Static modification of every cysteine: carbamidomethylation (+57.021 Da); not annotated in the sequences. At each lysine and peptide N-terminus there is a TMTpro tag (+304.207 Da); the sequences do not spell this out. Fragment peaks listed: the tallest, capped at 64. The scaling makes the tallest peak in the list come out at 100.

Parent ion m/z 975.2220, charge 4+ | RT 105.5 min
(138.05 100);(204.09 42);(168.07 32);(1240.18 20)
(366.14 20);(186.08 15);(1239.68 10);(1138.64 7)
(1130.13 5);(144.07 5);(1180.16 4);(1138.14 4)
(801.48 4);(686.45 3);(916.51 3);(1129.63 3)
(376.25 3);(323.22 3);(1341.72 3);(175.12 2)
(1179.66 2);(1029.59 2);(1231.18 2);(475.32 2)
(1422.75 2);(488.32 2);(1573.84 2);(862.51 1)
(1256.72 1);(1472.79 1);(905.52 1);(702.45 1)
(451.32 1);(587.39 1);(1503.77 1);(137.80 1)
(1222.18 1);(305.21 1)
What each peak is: none
Call: none found
Neutral mass: 3896.859 Da

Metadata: Species of origin: Homo sapiens. Protease: trypsin. Spectra were acquired by HCD fragmentation; the instrument was Orbitrap Exploris 480.